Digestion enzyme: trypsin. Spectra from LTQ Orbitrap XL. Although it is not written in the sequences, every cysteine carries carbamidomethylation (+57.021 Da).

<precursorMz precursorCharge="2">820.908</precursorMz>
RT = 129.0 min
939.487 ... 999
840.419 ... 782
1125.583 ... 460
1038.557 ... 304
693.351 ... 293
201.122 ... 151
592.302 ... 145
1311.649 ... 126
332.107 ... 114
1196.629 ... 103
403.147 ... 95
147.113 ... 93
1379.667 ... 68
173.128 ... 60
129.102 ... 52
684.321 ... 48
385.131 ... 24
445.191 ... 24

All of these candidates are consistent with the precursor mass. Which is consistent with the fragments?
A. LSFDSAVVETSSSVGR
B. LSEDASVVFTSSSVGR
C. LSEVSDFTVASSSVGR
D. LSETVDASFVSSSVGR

B: LSEDASVVFTSSSVGR.

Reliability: confident
Explained peaks:
  939.487 y9
  840.419 y8
  1125.583 y11
  1038.557 y10
  693.351 y7
  201.122 b2
  592.302 y6
  1311.649 y13
  332.107 SED internal
  1196.629 y12
  403.147 SEDA internal
  173.128 a2
  684.321 b7-H2O
  445.191 b4